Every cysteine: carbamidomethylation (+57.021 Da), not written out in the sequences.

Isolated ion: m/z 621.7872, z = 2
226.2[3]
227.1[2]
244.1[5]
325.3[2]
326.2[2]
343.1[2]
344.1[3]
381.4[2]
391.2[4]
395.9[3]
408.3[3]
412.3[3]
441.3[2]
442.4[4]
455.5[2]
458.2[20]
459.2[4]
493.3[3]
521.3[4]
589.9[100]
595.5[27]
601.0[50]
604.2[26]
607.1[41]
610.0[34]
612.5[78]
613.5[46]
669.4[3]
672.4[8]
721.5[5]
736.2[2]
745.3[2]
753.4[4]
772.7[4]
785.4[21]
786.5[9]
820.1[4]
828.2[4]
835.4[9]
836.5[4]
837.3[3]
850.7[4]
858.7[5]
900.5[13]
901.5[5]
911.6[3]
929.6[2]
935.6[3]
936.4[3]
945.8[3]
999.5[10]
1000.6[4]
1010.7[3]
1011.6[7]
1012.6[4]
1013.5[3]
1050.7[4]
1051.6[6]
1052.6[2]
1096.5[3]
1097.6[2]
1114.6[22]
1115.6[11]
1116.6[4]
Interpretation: KDVDE[+14.0157]AYM[+15.9949]NK [probable]
Modified residues: methylation on E5 and oxidation on M8
Elemental formula: C52H83N13O20S
Calculated mass: 1241.5598 Da
Intensity explained: 34%
Bond coverage: 6 of 9
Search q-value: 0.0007
Protein: Keratin, type II cytoskeletal 8 (KRT8, P05787)
Residues: 198-207
Organism: Homo sapiens
Residues the ladder does not order: E5-A6, M8-K10
Matched peaks:
| m/z | ion |
|---|---|
| 612.5 | parent-H2O++ |
| 1114.6 | y9 |
| 785.4 | y6 |
| 458.2 | b4 |
| 900.5 | y7 |
| 1115.6 | y9 isotope |
| 999.5 | y8 |
| 786.5 | y6 isotope |
| 835.4 | b7 |
| 672.4 | b6 |
| 901.5 | y7 isotope |
| 836.5 | b7 isotope |
| 1000.6 | y8 isotope |
| 459.2 | b4 isotope |
| 391.2 | y3-NH3 |
| 226.2 | b2-H2O |
| 408.3 | y3 |
| 441.3 | b4-NH3 |
| 326.2 | b3-NH3 |
| 325.3 | b3-H2O |

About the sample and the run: The sample material stems from Homo sapiens. The study asks how the paralogous pseudokinases NRBP1 and NRBP2 regulate LINE1 retrotransposition. Endogenous NRBP1/2 was immunoprecipitated from MCF-7 cells with an antibody recognising both proteins and compared with a normal rabbit IgG control, in three replicates, to define the interactome. Sample details: strain: MCF-7; material: cells; extract: immunoprecipitate, in-gel trypsin digest. The peptides come from proteins digested with trypsin. Fragments were measured at unit resolution, so match them within 0.5 m/z.